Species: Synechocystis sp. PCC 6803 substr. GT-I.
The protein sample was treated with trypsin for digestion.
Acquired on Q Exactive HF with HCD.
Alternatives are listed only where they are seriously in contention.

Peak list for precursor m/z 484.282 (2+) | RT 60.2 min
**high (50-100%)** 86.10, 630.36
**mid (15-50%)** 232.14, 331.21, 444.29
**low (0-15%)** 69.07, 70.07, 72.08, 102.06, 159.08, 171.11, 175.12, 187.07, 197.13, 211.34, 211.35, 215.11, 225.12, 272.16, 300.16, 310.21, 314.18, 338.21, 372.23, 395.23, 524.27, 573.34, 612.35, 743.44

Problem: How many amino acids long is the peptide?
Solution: The peptide has 9 residues.

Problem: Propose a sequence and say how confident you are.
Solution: [Gln->pyro-Glu]-QLIGEIVGR (0.99)

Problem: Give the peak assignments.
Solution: y1 +R = 175.12, y2 +G = 232.14, y3 +V = 331.21, y4 +I = 444.29, y5 +E = 573.34, y6 +G = 630.36, y7 +I = 743.44, y7^2+ = 372.23, b2 +[Gln->pyro-Glu]-QL = 225.12, b3 +I = 338.21, b4 +G = 395.23, b5 +E = 524.27, y2-NH3 = 215.11, y3-NH3 = 314.18, y6-H2O = 612.35, a2 = 197.13, a3 = 310.21, internal-GE-CO = 159.08, internal-IG = 171.11, internal-GE = 187.07, internal-IGE = 300.16, immonium V = 72.08, immonium L/I = 86.10, immonium E = 102.06

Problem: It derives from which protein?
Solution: Nucleoside diphosphate kinase (ndk, P74494), residues 16 to 24.

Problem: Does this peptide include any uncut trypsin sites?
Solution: Missed cleavages: none.